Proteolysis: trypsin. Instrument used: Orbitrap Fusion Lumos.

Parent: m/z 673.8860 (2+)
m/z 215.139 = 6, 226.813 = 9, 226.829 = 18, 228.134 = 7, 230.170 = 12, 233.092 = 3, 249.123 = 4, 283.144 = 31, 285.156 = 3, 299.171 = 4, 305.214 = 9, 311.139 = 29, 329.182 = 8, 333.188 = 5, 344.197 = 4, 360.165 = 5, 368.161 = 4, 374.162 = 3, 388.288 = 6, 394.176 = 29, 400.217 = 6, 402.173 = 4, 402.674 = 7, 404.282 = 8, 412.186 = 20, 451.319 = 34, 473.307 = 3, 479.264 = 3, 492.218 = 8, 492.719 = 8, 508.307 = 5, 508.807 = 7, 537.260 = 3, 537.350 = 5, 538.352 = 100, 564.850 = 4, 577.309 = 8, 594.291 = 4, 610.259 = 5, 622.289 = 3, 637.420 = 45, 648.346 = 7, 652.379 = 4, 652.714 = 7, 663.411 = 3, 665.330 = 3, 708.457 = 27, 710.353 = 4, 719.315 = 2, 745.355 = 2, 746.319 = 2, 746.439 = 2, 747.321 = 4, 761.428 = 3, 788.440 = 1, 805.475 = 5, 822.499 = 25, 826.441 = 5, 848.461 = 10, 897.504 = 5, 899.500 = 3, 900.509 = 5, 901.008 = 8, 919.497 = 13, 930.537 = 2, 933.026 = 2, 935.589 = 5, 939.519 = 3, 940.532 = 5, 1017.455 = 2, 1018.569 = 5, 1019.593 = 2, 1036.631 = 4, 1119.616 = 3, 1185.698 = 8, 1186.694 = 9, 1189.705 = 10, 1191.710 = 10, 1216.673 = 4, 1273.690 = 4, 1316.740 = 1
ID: YFTLNAVSK[TMTpro] (99%)
PTMs: a TMTpro tag on K9 | Elemental formula: C57[13C]7H100N12[15N]2O17 | Calculated monoisotopic mass: 1345.7566 Da | Error: +0.6 ppm | Explained intensity: 57% | Order taken from the database: Y1-F2
Ion assignments: {"y1": 451.319, "y2": 538.352, "y3": 637.420, "y4": 708.457, "y5": 822.499, "y6": 935.589, "y7": 1036.631, "b2": 311.139, "b3": 412.186, "b6": 710.353, "y5-NH3": 805.475, "b3-H2O": 394.176, "b5-NH3": 622.289, "a2": 283.144, "TL internal": 215.139, "LN internal": 228.134, "FT internal": 249.123, "NAV internal": 285.156, "LNA internal": 299.171, "TLN internal": 329.182, "TLNA internal": 400.217, "tag ion": 305.214}